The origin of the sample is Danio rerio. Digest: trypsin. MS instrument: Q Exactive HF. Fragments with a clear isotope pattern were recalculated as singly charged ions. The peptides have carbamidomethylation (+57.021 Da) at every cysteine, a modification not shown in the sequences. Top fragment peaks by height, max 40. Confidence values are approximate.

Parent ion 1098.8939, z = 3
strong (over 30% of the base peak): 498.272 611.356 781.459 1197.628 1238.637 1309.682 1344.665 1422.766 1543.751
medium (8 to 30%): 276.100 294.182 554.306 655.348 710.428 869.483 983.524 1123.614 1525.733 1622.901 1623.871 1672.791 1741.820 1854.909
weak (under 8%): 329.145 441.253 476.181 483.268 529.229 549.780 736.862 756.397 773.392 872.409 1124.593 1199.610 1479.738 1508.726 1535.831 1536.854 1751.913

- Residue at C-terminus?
  Lysine, symbol K.

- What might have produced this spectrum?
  {"RTGPAATTLNDVM[Oxidation]QAESIIADNEVAVIGFFK": "99%"}

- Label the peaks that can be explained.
  276.100 internal-M[Oxidation]Q, 294.182 y2, 329.145 internal-NDV, 441.253 y3, 476.181 internal-NDVM[Oxidation], 483.268 b5, 498.272 y4, 549.780 b11++, 554.306 b6, 611.356 y5, 655.348 b7, 710.428 y6, 736.862 b14++, 756.397 b8, 781.459 y7, 869.483 b9, 983.524 b10, 1123.614 y10, 1197.628 b12, 1238.637 y11, 1309.682 y12, 1344.665 b13, 1422.766 y13, 1525.733 b15-H2O, 1535.831 y14, 1543.751 b15, 1622.901 y15, 1672.791 b16, 1741.820 b17-H2O, 1751.913 y16, 1854.909 b18-H2O